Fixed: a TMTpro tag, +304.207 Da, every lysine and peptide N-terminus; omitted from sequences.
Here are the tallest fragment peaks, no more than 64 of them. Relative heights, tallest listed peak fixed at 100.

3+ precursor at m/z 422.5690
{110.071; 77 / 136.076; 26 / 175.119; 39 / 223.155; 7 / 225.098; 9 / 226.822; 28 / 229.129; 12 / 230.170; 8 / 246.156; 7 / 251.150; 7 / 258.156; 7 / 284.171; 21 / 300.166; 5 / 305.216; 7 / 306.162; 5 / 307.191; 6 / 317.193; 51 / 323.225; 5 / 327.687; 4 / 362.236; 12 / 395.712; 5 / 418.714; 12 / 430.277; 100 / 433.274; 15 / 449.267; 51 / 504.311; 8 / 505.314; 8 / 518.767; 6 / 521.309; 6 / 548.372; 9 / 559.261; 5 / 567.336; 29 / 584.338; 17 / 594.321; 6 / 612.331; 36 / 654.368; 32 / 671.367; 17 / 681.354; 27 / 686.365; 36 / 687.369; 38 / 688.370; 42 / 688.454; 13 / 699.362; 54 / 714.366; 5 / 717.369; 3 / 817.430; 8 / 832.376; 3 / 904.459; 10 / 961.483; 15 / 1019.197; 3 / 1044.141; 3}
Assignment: GSYSHLAAR
Confidence in the match: 0.99
PTMs: only the fixed ones; Formula: C49[13C]7H89N15[15N]2O16; Mass error: +0.2 ppm; Explained intensity: 71%; Bond coverage: 8 of 8; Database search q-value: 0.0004; Neutral mass: 1264.685 Da; Residues the ladder does not order: none
What each peak is:
immonium H 110.07
immonium Y 136.08
y1 175.12
internal-HL-CO 223.16
internal-SH 225.10
y2-NH3 229.13
y2 246.16
internal-HL 251.15
y5(2+) 284.17
y3-NH3 300.17
cleaved tag 305.22
y3 317.19
y6(2+) 327.69
b1 362.24
b5(2+) 418.71
y4 430.28
b2 449.27
y5 567.34
a3 584.34
b3-H2O 594.32
b3 612.33
y6 654.37
a4 671.37
b4-H2O 681.35
b4 699.36
y7 817.43
y8 904.46

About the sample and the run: The proteins underwent trypsin digestion. The experiment used Orbitrap Fusion Lumos as its mass spectrometer.